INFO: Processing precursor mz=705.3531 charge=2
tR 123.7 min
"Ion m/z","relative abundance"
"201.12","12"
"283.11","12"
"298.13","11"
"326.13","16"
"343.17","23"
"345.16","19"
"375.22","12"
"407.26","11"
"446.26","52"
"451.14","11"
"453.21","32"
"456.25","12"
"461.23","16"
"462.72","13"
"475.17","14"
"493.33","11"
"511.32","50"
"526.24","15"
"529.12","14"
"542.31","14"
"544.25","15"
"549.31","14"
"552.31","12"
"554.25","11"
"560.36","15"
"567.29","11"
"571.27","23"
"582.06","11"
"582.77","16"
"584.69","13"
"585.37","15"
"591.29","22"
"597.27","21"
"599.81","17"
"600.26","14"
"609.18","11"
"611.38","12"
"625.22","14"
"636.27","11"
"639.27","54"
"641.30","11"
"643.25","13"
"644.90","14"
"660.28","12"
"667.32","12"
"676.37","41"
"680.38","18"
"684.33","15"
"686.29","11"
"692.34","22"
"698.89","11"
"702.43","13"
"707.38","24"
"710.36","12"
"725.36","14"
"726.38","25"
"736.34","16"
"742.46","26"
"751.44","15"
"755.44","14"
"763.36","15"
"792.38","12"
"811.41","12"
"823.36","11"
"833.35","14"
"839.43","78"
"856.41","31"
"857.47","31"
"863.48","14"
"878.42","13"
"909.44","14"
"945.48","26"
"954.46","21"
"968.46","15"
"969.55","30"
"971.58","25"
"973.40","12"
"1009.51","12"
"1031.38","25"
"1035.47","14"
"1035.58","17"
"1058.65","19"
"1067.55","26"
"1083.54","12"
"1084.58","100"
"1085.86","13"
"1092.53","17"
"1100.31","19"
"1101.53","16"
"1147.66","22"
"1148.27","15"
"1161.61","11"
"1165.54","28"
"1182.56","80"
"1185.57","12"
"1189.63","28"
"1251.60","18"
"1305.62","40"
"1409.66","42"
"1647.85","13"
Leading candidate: NLDLDS[Phospho]IIAEVK (confidence 95%)
Calculated mass: 1408.6851 Da; Error: +4.7 ppm; Explained intensity: 27%; Cleavages seen: 6 of 11; Observed mass: 1408.692 Da
Matched peaks: y3 +EVK = 375.22, y4 +A = 446.26, y7 +S[Phospho]II = 839.43, y8 +D = 954.46, y9 +L = 1067.55, y10 +D = 1182.56, b4 = 456.25, b5 +D = 571.27, b9 = 1035.47, y5-NH3 = 542.31, y9-H3PO4 = 969.55, y10-H3PO4 = 1084.58, y10-NH3 = 1165.54, y10-H2O++ = 582.77, b3-NH3 = 326.13, b5-NH3 = 554.25, b7-H2O = 833.35

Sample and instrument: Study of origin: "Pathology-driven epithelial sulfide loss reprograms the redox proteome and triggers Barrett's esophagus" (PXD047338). The sample analysed here came from Homo sapiens. The sample: material: esophageal biopsy. The proteins were cleaved with trypsin. Recorded on timsTOF Pro 2.